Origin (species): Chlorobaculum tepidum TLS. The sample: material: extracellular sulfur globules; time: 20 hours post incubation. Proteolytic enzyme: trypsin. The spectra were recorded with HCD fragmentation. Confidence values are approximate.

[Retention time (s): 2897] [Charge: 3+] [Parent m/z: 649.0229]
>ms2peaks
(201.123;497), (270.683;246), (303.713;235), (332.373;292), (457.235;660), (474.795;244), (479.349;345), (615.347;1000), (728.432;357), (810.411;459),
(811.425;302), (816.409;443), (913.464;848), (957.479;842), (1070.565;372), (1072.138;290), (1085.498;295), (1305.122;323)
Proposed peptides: {"DPSRPIGSFIFLGPTGVGK": 0.90}
Modified residues: none
Elemental formula: C90H141N23O25
Calculated monoisotopic mass: 1944.0469 Da
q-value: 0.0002
From protein: ATP-dependent Clp protease, ATP-binding subunit ClpC (clpC, Q8KFX9)
Location: 555-573
Organism: Chlorobaculum tepidum
Measured neutral mass: 1944.047 Da
Order taken from the database: D1-S8, G13-K19
Fragment annotation:
y(7) 615.347
b(9) 957.479
b(8) 810.411
b(10) 1070.565
y(8) 728.432